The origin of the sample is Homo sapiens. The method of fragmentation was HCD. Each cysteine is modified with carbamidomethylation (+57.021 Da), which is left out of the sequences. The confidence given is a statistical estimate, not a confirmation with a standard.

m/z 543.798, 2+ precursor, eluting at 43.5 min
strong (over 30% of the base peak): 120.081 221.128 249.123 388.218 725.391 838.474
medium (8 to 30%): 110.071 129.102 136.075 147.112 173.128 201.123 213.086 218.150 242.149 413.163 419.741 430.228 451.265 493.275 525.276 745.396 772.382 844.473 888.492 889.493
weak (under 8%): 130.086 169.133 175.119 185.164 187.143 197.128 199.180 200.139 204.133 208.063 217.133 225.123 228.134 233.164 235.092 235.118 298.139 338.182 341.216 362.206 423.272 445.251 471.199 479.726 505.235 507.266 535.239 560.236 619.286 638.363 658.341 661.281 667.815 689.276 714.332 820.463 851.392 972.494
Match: TFLSIHPSGK (confident)
Modifications: none; Chemical formula: C50H79N13O14; Calculated monoisotopic mass: 1085.5869 Da; Source protein: p21-activated protein kinase-interacting protein 1 (PAK1IP1, Q9NWT1); Residues: 127-136; Neutral mass: 1085.581 Da
Fragment assignments: 110.071 immonium H, 120.081 immonium F, 129.102 y1-H2O, 130.086 y1-NH3, 147.112 y1, 173.128 int LS-CO, 201.123 int LS, 204.133 y2, 221.128 a2, 235.118 int HP, 249.123 b2, 338.182 int SIH, 362.206 b3, 388.218 y4, 419.741 y8^2, 451.265 int LSIH, 493.275 y9^2, 507.266 y5-H2O, 525.276 y5, 638.363 y6, 725.391 y7, 820.463 y8-H2O, 838.474 y8